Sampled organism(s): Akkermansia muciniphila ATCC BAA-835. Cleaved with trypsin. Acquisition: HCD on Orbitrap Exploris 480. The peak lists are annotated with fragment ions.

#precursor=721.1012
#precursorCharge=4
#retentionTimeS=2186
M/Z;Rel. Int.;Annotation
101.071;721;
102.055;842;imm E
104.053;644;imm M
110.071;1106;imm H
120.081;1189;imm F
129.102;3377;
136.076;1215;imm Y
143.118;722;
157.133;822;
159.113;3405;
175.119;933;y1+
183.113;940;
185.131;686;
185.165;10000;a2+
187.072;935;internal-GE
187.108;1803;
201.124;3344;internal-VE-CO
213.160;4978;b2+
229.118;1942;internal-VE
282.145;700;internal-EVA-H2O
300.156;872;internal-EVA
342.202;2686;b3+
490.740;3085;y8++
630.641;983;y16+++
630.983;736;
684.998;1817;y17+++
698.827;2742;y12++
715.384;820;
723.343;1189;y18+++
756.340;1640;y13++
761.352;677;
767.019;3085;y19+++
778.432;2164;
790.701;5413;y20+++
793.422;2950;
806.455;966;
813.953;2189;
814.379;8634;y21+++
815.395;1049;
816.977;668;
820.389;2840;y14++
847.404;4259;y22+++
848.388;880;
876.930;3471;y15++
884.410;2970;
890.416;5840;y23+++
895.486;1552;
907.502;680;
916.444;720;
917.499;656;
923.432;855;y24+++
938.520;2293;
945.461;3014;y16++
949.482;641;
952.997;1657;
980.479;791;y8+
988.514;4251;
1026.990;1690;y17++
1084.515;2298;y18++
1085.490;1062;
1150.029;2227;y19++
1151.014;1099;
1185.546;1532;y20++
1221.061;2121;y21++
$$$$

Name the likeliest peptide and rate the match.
{"LVEVAAMDYHLKDMGIDMAGEFNRR": "confident"}

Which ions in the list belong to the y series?
y1, y8, y12, y13, y14, y15, y16, y17, y18, y19, y20, y21, y22, y23 and y24.

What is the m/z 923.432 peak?
Assignment for m/z 923.432: y24+++, i.e. the last 24 residues (VEVAAMDYHLKDMGIDMAGEFNRR), charge 3+.

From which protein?
HPr kinase/phosphorylase (hprK, B2UMM0), residues 286 to 310.

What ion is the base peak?
m/z 185.165 is labelled a2+, which refers to the first 2 residues (LV), charge 1+, minus CO.